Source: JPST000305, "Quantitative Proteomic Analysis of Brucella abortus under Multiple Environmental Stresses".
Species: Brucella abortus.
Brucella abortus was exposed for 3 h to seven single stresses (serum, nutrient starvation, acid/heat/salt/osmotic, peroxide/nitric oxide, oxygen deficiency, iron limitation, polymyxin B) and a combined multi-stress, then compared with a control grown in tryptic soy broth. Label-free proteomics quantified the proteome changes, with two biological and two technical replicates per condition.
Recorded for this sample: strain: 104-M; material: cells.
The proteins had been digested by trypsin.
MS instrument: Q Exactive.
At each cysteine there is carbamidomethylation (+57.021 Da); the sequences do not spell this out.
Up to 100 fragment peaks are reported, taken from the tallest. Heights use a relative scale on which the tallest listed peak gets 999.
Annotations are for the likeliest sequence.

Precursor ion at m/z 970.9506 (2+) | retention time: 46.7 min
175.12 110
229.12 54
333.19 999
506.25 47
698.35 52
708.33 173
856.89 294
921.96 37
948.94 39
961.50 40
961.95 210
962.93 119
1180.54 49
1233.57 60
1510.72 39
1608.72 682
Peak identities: y1 (175.12); b2 (229.12); y3 (333.19); y8^2 (506.25); y6 (708.33); y15^2 (856.89); prec-18^2 (961.95); y10-17 (1180.54); b11 (1233.57); b14 (1608.72)
Ranking:
1. VEAGNSWGEFRPYDGTR, 90%
Chemical formula: C85H121N25O28
Monoisotopic mass: 1939.8813 Da
Precursor mass error: +2.8 ppm
Share of listed intensity explained: 89%
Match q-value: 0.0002
Source protein: UDP-3-O-acyl-N-acetylglucosamine deacetylase (lpxC, Q57C85)
Species: Brucella abortus
Stretches of unproven order: V1-E2, A3-E9, F10-R11, P12-D14, G15-T16